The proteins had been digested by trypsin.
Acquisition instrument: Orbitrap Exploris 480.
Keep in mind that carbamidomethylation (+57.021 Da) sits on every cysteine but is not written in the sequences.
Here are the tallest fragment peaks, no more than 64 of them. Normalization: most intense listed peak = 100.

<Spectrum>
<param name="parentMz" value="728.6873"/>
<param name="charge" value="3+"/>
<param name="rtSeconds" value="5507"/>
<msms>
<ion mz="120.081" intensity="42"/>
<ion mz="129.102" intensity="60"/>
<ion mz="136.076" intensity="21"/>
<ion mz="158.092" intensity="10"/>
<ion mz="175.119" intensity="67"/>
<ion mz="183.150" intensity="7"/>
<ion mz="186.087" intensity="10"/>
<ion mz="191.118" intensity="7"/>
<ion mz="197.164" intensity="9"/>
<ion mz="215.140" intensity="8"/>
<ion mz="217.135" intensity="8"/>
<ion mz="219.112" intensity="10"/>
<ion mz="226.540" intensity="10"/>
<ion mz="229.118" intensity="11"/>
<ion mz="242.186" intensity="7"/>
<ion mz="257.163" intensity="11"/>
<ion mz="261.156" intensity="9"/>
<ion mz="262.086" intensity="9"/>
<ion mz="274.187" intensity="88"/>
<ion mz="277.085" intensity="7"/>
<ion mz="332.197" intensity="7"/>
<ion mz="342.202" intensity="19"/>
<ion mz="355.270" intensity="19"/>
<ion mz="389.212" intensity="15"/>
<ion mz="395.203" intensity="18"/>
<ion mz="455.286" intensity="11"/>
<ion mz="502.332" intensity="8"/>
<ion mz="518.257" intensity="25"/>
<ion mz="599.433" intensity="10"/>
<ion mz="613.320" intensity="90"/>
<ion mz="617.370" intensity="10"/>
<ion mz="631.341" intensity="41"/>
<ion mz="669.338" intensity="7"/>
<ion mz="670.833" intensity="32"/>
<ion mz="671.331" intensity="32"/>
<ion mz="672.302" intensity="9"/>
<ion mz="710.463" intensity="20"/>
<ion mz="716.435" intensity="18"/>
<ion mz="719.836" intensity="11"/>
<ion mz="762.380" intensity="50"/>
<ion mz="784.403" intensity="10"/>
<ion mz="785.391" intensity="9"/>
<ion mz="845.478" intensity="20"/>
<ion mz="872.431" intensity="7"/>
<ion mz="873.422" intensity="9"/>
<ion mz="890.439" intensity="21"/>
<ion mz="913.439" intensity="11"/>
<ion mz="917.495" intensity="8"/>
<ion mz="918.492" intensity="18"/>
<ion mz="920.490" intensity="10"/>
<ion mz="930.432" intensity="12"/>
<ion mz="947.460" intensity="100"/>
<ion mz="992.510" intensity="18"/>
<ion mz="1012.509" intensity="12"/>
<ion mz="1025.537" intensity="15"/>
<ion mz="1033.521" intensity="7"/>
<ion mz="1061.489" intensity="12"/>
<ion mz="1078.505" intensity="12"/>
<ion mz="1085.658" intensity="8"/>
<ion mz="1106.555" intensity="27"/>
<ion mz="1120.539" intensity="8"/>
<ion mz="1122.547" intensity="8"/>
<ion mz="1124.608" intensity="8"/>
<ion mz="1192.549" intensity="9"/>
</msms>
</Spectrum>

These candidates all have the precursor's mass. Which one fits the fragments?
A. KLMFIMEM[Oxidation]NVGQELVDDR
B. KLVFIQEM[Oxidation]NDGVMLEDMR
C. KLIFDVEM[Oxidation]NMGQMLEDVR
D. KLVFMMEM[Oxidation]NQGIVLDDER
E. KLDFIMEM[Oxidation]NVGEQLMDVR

(C)
For the b and y ions, the match counts are 4 for A, 2 for B, 17 for C, 3 for D and 7 for E.

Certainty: secure
Peak annotations: 175.119: y(1); 274.187: y(2); 389.212: y(3); 518.257: y(4); 631.341: y(5); 762.380: y(6); 890.439: y(7); 947.460: y(8); 1078.505: y(9); 1192.549: y(10); 242.186: b(2); 355.270: b(3); 617.370: b(5); 716.435: b(6); 845.478: b(7); 992.510: b(8); 1106.555: b(9); 158.092: y(1)-NH3; 257.163: y(2)-NH3; 872.431: y(7)-H2O; 873.422: y(7)-NH3; 930.432: y(8)-NH3; 186.087: internal GQ; 229.118: internal VE; 262.086: internal M[Oxidation]N; 277.085: internal EM[Oxidation]; 120.081: imm. F